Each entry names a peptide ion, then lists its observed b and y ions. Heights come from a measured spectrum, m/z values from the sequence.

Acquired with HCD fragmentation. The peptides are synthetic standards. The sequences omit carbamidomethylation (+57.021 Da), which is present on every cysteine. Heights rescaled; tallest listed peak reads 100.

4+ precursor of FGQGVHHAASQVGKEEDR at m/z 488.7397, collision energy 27
832.416, 2% y7; 810.398, 3% y15++; 733.348, 9% y6; 732.353, 5% y13++; 676.326, 2% y5; 663.823, 7% y12++; 638.813, 1% b13++; 626.305, 2% b6; 610.302, 1% b12++; 602.294, 100% y17+++;
595.294, 9% y11++; 593.280, 1% b17+++; 583.287, 17% y16+++; 560.768, 3% b11++; 559.775, 4% y10++; 554.938, 1% b16+++; 548.231, 6% y4; 540.601, 33% y15+++; 524.257, 2% y9++; 521.594, 2% y14+++;
496.738, 1% b10++; 489.246, 50% b5; 488.571, 10% y13+++; 480.741, 1% y8++; 453.222, 1% b9++; 442.885, 8% y12+++; 419.188, 1% y3; 417.704, 1% b8++; 416.712, 2% y7++; 382.185, 2% b7++;
367.177, 3% y6++; 338.667, 1% y5++; 333.156, 2% b3; 313.656, 1% b6++; 290.146, 3% y2; 205.097, 9% b2; 175.119, 4% y1

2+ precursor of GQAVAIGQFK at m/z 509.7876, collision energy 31
833.488, 85% y8; 762.451, 48% y7; 663.382, 100% y6; 592.345, 38% y5; 540.314, 7% b6; 479.261, 51% y4; 356.193, 11% b4; 294.181, 21% y2; 257.124, 63% b3; 186.087, 82% b2;
147.113, 34% y1

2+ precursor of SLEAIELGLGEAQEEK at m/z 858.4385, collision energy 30
1515.754, 4% y14; 1386.711, 11% y13; 1315.674, 18% y12; 1202.590, 55% y11; 1073.547, 43% y10; 983.541, 1% b10; 960.463, 100% y9; 926.519, 3% b9; 903.442, 24% y8; 813.435, 8% b8;
790.358, 60% y7; 756.414, 5% b7; 733.336, 11% y6; 643.330, 19% b6; 604.294, 20% y5; 533.257, 10% y4; 514.287, 15% b5; 405.198, 7% y3; 401.203, 58% b4; 330.166, 31% b3;
276.155, 5% y2; 201.123, 32% b2; 147.113, 4% y1

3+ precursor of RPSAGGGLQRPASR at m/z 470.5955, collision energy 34
824.437, 2% b9; 696.379, 7% b8; 627.339, 43% y13++; 618.334, 9% b13++; 583.295, 17% b7; 578.813, 7% y12++; 574.818, 2% b12++; 535.297, 3% y11++; 526.273, 3% b6; 490.773, 9% b10++;
471.267, 100% y9++; 430.241, 22% y4; 412.230, 2% b4; 357.704, 1% y6++; 292.151, 3% b7++; 215.624, 3% y4++; 175.119, 8% y1

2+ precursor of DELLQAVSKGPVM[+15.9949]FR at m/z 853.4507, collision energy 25
1237.679, 2% b12; 1235.656, 19% y11; 1107.598, 37% y10; 1041.557, 10% b10; 1036.561, 40% y9; 984.536, 6% b9; 937.492, 76% y8; 856.441, 14% b8; 850.460, 26% y7; 795.937, 36% y14++;
769.409, 37% b7; 731.416, 40% y13++; 722.365, 100% y6; 674.874, 35% y12++; 670.341, 53% b6; 665.344, 23% y5; 618.332, 31% y11++; 599.304, 16% b5; 554.303, 9% y10++; 471.245, 35% b4;
469.223, 7% y3; 358.161, 76% b3; 322.187, 6% y2; 245.077, 26% b2; 175.119, 8% y1

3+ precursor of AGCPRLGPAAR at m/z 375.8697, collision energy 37
880.446, 2% b9; 809.409, 5% b8; 712.356, 1% b7; 584.352, 45% y6; 542.250, 3% b5; 527.782, 56% y10++; 499.272, 20% y9++; 471.267, 39% y5; 419.256, 100% y8++; 414.246, 21% y4;
370.730, 8% y7++; 317.193, 14% y3; 289.096, 6% b3; 246.156, 8% y2; 207.627, 6% y4++; 175.119, 61% y1; 129.066, 19% b2

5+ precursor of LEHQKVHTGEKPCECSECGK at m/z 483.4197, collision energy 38
1159.585, 4% b10; 1126.396, 3% y9; 735.415, 7% b6; 644.344, 5% b11++; 558.607, 8% b14+++; 508.251, 12% b4; 493.208, 22% y4; 436.741, 13% b7++; 380.193, 28% b3; 364.165, 100% y3;
243.134, 13% b2; 204.134, 66% y2; 182.586, 6% y3++; 147.113, 28% y1

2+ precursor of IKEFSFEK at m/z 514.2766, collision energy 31
914.462, 31% y7; 881.440, 2% b7; 786.367, 100% y6; 752.398, 1% b6; 657.324, 26% y5; 605.329, 1% b5; 518.297, 1% b4; 510.256, 13% y4; 457.735, 49% y7++; 423.224, 8% y3;
371.229, 6% b3; 276.155, 8% y2; 242.186, 12% b2; 147.113, 10% y1